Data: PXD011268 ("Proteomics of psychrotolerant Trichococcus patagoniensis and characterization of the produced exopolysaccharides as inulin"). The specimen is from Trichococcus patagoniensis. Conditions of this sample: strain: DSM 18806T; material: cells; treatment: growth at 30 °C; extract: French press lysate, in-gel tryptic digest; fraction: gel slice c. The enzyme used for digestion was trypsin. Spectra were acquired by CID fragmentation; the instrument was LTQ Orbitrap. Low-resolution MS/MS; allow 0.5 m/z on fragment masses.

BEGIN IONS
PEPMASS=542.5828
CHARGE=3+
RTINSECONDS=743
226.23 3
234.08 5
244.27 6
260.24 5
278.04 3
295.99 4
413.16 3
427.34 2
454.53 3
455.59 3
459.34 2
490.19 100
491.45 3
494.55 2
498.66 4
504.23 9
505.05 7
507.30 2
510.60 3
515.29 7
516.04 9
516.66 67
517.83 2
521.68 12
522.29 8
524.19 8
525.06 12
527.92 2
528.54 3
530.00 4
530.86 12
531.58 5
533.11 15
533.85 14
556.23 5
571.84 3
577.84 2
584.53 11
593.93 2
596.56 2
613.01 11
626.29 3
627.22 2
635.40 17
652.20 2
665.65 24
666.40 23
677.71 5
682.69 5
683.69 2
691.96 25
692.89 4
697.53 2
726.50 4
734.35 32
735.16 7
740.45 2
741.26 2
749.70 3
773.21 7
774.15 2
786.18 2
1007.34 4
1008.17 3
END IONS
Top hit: GTHYC(+57.02)PHC(+57.02)QQLPK 99%
Modifications: carbamidomethylation on C5 and carbamidomethylation on C8
Chemical formula: C69H104N22O20S2
Mass error: +1.7 ppm
Intensity explained: 44%
Source protein: Formamidopyrimidine-DNA glycosylase (mutM, A0A2T5IQX8)
Protein positions: 265-277
Precursor neutral mass: 1624.727 Da
Order not shown by the fragments: G1-T2, P6-H7, P12-K13
Peak identities:
y5	613.01
y6	773.21
y8	1007.34
y8 2+	504.23
y9 2+	584.53
y10 2+	665.65
y11 2+	734.35
y11 3+	490.19
b3	295.99
b10 2+	635.40
b11 2+	691.96
b3-H2O	278.04
y6 isotope	774.15
y8 isotope	1008.17